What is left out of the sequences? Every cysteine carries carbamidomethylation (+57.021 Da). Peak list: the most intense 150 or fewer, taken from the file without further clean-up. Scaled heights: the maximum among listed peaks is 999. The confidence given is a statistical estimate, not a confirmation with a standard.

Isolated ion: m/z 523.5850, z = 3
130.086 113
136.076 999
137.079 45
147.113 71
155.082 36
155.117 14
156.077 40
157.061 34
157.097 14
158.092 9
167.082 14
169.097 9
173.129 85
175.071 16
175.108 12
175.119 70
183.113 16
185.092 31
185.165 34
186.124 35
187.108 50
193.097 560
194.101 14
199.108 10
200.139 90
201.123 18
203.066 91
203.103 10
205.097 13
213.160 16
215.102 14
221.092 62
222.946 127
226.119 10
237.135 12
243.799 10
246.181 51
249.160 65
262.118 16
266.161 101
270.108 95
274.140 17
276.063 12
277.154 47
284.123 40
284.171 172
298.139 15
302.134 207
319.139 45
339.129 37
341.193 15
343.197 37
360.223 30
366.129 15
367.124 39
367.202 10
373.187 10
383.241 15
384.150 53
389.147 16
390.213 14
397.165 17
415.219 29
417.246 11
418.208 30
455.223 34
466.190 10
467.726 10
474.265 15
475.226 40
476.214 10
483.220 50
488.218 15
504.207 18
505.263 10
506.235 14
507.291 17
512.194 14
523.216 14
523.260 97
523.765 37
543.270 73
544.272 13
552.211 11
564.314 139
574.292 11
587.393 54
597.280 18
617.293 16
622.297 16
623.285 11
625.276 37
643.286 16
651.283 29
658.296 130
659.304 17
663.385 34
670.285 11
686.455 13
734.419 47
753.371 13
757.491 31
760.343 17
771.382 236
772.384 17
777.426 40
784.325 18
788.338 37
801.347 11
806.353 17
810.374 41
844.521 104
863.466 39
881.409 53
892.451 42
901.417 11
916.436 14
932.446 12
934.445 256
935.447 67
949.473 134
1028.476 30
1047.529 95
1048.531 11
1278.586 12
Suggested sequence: GYSDVLYLDCVHK, 0.99
Calculated mass: 1567.7341 Da | Error: -0.6 ppm | Matched intensity: 59% | Backbone bonds with an ion: 9 of 12 | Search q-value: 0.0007 | Source protein: Branched-chain-amino-acid aminotransferase (KK1_044734, A0A151QVL0) | Residues: 277-289 | Precursor neutral mass: 1567.733 Da | Residues the ladder does not order: G1-Y2, S3-V5
Peak assignments: 130.086 y1-NH3, 136.076 imm. Y, 137.079 imm. Y isotope, 147.113 y1, 175.071 int(SD-CO), 185.165 int(VL-CO), 187.108 int(DV-CO), 193.097 a2, 194.101 a2 isotope, 203.066 int(SD), 213.160 int(VL), 215.102 int(DV), 221.092 b2, 237.135 int(VH), 249.160 int(LY-CO), 266.161 y2-H2O, 276.063 int(DC), 277.154 int(LY), 284.123 int(SDV-H2O), 284.171 y2, 302.134 int(SDV), 366.129 int(YSD), 383.241 y3, 389.147 int(LDC), 397.165 int(CVH), 415.219 int(SDVL), 467.726 y7 2+, 488.218 int(LDCV), 504.207 b5-H2O, 505.263 int(LYLD), 512.194 int(DCVH), 543.270 y4, 544.272 y4 isotope, 552.211 int(YLDC), 617.293 b6-H2O, 658.296 y5, 659.304 y5 isotope, 753.371 y6-H2O, 771.382 y6, 772.384 y6 isotope, 916.436 y7-H2O, 934.445 y7, 935.447 y7 isotope, 1047.529 y8, 1048.531 y8 isotope

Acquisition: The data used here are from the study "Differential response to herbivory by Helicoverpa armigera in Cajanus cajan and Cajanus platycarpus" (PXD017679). The sample material stems from Cajanus cajan. The sample: material: leaf. The enzyme used for digestion was trypsin. The mass spectrometer was Q Exactive HF.